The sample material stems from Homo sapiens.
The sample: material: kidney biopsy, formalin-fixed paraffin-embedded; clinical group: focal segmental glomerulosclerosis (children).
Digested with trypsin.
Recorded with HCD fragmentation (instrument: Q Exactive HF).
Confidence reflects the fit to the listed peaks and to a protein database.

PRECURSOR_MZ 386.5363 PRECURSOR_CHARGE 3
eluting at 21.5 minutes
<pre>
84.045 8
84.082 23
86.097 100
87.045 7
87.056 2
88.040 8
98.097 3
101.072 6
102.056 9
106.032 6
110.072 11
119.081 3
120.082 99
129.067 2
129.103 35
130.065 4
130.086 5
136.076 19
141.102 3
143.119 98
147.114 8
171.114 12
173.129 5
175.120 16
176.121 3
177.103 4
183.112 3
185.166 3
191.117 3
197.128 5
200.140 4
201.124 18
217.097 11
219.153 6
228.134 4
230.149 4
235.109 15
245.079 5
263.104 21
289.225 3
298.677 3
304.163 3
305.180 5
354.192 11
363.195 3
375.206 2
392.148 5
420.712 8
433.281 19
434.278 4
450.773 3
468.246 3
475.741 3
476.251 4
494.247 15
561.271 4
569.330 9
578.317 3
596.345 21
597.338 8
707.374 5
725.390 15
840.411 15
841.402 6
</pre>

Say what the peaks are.
y1 +K 147.114
y2 +K[Methyl] 289.225
y4 +GS 433.281
y5 +Y 596.345
y5++ 298.677
y6 +E 725.390
y6++ 363.195
y7 +D 840.411
y7++ 420.712
y8++ +F 494.247
b2 +GL 171.114
y1-H2O 129.103
y1-NH3 130.086
y6-H2O 707.374
y6-H2O++ 354.192
a2 143.119
int FD-CO 235.109
int DE 245.079
int FD 263.104
int FDE 392.148
immonium E-H2O 84.045
immonium K-NH3 84.082
immonium L/I 86.097
immonium D 88.040
immonium E 102.056
immonium F 120.082
immonium Y 136.076

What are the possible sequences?
* GLFDEYGSK[Methyl]K [probable]

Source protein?
Putative endoplasmin-like protein (HSP90B2P, Q58FF3), residues 53 to 62; number of other genes with the same peptide: 1.

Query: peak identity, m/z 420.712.
The peak at m/z 420.712 is assigned to y7++, which represents the last 7 residues (DEYGSKK), charge 2+.

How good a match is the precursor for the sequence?
The calculated value is m/z 386.5328, and the resulting error is +9.2 ppm.

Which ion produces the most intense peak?
m/z 86.097 corresponds to immonium L/I, i.e. the immonium ion of leucine or isoleucine.